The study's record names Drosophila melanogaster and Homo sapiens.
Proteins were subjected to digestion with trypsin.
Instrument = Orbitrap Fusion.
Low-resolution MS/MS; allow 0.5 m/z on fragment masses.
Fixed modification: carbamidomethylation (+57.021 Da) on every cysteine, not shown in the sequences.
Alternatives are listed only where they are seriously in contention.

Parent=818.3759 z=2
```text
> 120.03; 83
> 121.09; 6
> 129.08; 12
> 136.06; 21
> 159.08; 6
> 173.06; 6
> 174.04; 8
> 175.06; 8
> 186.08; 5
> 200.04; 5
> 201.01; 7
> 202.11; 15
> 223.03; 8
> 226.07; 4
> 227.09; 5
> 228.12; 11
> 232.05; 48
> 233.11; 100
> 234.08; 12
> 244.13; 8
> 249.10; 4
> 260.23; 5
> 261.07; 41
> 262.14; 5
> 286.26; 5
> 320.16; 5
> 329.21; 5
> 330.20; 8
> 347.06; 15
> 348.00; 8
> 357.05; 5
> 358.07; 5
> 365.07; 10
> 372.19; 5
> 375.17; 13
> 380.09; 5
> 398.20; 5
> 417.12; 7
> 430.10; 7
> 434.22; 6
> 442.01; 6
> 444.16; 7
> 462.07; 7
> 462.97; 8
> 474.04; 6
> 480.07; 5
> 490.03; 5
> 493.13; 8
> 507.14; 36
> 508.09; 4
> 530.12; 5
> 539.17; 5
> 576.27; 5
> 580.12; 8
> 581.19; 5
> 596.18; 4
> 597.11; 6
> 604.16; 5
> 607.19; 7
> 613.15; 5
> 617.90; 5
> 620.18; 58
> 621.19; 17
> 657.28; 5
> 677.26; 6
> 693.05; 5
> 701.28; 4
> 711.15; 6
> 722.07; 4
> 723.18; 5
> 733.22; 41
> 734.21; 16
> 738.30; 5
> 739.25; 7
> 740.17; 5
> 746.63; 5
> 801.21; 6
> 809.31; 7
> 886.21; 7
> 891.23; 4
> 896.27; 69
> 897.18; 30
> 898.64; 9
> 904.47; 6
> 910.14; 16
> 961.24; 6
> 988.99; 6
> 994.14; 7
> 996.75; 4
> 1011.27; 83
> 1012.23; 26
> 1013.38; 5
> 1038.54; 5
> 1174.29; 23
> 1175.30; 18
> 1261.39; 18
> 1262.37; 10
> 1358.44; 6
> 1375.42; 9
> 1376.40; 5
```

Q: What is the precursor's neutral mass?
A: By the relation M = (m/z − 1.00728) × 2, M is 1634.737 Da.

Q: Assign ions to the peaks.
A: 175.06 (y(1) +R) | 232.05 (y(2) +G) | 507.14 (y(4) +CD) | 620.18 (y(5) +L) | 733.22 (y(6) +L) | 896.27 (y(7) +Y) | 1011.27 (y(8) +D) | 1174.29 (y(9) +Y) | 1261.39 (y(10) +S) | 1375.42 (y(11) +N) | 261.07 (b(2) +FL) | 375.17 (b(3) +N) | 462.07 (b(4) +S) | 490.03 (y(4)-17) | 1358.44 (y(11)-17) | 357.05 (b(3)-18) | 444.16 (b(4)-18) | 607.19 (b(5)-18) | 723.18 (b(6)-17) | 886.21 (b(7)-17) | 233.11 (a(2)) | 434.22 (a(4)) | 597.11 (a(5)) | 347.06 (y(3) or a(3)) | 809.31 (precursor-18^2) | 136.06 (Y immonium) | 508.09 (y(4) M+1) | 621.19 (y(5) M+1) | 734.21 (y(6) M+1) | 897.18 (y(7) M+1) | 1012.23 (y(8) M+1) | 1175.30 (y(9) M+1) | 1262.37 (y(10) M+1) | 1376.40 (y(11) M+1)

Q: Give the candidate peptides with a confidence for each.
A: FLNSYDYLLCDGR
Est. probability: 99%

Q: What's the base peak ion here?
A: Ion a(2) is the peak at m/z 233.11: the first 2 residues (FL), charge 1+, minus CO.

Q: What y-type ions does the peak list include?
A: y1, y2, y4, y5, y6, y7, y8, y9, y10 and y11.

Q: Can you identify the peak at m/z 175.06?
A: m/z 175.06 is labelled y(1), which refers to the last residue (R), charge 1+.